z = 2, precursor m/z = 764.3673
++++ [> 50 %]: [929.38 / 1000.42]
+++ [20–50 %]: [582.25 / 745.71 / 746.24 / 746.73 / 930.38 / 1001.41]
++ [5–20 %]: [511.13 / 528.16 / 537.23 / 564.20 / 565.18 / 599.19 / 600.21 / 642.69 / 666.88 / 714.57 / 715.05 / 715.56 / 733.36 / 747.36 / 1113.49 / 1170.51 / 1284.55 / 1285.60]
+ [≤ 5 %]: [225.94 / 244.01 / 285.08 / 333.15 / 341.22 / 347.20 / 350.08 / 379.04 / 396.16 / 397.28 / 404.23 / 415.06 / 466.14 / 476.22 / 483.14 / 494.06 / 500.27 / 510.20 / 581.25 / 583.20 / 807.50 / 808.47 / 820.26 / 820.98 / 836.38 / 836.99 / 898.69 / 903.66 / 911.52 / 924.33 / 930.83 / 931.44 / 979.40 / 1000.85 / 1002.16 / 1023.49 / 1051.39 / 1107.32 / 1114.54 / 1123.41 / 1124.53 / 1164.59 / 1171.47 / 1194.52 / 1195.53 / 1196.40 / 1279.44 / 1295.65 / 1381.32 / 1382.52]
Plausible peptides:
- NENGLAPVEAEAGEK [almost certain]
Modified residues: none
Formula: C63H102N18O26
Theoretical neutral mass: 1526.7213 Da
Error: -0.8 ppm
Intensity explained: 52%
Bond coverage: 9 of 14
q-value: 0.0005
Peak labels:
y7 733.36
y9 929.38
y10 1000.42
y11 1113.49
y12 1170.51
y13 1284.55
y13^2+ 642.69
b4 415.06
b5 528.16
b6 599.19
b9 924.33
b11 1124.53
b12 1195.53
b5-18 510.20
b5-17 511.13
b6-18 581.25
b6-17 582.25
a5 500.27
b6-17 iso1 583.20
b6 iso1 600.21
y9 iso1 930.38
y11 iso1 1114.54
y12 iso1 1171.47
y13 iso1 1285.60

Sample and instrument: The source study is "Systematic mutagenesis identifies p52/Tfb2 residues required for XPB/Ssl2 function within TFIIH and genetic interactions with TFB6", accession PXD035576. Organism(s): Saccharomyces cerevisiae. Rad3-protein A IgG-Dynabead pull-down from whole-cell extract, TEV elution, S-Trap trypsin digestion; Easy nLC1000 C18 nano-LC, 60 min gradient; Orbitrap Eclipse DDA with ion-trap CID MS2; MaxQuant label-free iBAQ. Experimental condition: material: Rad3-protein A immunoprecipitate (TFIIH) from whole-cell extract; medium: CSM minus leucine; extract: IgG pull-down, TEV elution, trypsin digest. Protein digestion was performed with trypsin. The data come from Orbitrap Eclipse. MS2 resolution: low (0.5 m/z tolerance).